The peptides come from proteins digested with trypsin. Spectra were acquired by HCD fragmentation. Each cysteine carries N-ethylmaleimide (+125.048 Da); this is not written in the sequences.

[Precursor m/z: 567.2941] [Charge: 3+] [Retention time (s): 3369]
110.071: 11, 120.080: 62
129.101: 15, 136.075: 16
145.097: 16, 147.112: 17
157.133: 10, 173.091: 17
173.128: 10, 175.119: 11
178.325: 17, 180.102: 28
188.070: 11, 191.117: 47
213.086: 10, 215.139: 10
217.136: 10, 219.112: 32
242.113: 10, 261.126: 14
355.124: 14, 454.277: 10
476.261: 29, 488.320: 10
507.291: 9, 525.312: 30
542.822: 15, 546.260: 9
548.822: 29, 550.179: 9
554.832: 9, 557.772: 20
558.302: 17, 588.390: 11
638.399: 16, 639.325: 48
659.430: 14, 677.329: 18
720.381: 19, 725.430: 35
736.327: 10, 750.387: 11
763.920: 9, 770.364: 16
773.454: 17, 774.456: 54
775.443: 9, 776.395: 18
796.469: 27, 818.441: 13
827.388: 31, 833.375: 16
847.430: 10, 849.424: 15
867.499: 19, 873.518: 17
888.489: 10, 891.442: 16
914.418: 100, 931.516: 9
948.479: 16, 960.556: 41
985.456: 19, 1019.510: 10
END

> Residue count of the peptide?
Length: 17 residues.

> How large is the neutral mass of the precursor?
The calculation (m/z − 1.00728) × 3 returns 1698.860 Da.

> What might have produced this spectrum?
#1 LM(ox)EGVSAEAASLAGHLK (confidence 99%)

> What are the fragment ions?
725.430: y7, 525.312: y5, 796.469: y8, 867.499: y9, 720.381: y15²⁺, 147.112: y1, 638.399: y6, 833.375: b8, 129.101: y1-H2O, 261.126: b2, 110.071: imm. H, 454.277: y4, 546.260: b5

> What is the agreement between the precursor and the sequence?
The computed m/z is 567.2943; the error is therefore -0.4 ppm.

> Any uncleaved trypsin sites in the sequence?
No missed cleavages.

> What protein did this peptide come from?
Transketolase (AAT19DRAFT_15631, A0A2T0A7S1, Rhodotorula toruloides), residues 163 to 179 (other genes whose proteins hold it: 3).